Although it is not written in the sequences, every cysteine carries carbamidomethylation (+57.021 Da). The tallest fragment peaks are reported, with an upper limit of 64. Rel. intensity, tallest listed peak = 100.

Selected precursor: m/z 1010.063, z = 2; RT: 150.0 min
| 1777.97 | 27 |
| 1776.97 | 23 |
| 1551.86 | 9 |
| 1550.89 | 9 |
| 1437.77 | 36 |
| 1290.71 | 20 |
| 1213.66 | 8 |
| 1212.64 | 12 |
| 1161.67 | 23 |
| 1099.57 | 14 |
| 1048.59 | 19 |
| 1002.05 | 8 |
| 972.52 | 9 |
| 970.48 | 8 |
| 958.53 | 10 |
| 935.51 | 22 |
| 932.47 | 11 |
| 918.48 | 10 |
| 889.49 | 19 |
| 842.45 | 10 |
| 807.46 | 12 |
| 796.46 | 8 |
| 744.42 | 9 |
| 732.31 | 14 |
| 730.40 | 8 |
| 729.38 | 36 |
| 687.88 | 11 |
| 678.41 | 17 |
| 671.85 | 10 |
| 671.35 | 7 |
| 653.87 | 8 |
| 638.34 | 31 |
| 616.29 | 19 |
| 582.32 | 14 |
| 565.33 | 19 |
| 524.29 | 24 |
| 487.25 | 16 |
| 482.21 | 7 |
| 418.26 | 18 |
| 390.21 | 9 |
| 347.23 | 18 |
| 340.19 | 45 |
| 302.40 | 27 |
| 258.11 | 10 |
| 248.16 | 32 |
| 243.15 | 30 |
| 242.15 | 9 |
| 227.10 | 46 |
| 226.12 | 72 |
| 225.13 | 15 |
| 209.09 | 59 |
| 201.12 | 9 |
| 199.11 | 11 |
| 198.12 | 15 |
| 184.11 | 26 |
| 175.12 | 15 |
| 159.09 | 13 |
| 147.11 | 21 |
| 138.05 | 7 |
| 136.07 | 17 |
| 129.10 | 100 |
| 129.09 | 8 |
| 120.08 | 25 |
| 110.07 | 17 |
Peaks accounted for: 147.11 = y1 +K, 248.16 = y2 +T, 347.23 = y3 +V, 418.26 = y4 +A, 565.33 = y5 +F, 678.41 = y6 +I, 807.46 = y7 +E, 935.51 = y8 +Q, 1048.59 = y9 +I, 1161.67 = y10 +L, 1290.71 = y11 +E, 1437.77 = y12 +F, 1550.89 = y13 +I, 1776.97 = y15 +PE, 243.15 = b2 +NK, 340.19 = b3 +P, 582.32 = b5 +EI, 729.38 = b6 +F, 1212.64 = b10, 671.35 = b11²⁺ +E, 129.10 = y1-H2O, 918.48 = y8-NH3, 225.13 = b2-H2O, 226.12 = b2-NH3, 199.11 = int(PE-CO), 201.12 = int(VT), 209.09 = int(PE-H2O), 227.10 = int(PE), 242.15 = int(IQ), 258.11 = int(QE), 487.25 = int(PEIF), 616.29 = int(PEIFE), 120.08 = F immonium, 671.85 = b11²⁺ isotope, 1777.97 = y15 isotope
Leading candidate: NKPEIFELIQEIFAVTK, probability 0.99
Elemental formula: C95H151N21O27
Monoisotopic mass: 2018.1088 Da
Share of listed intensity explained: 70%
Backbone bonds with an ion: 15 of 16
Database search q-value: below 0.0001
From protein: Protein unc-13 homolog A (Unc13a, Q4KUS2)
Observed mass: 2018.111 Da
Stretches of unproven order: N1-K2

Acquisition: The study's record names Mus musculus and Rattus norvegicus. Proteins were digested with trypsin. Fragmentation = HCD.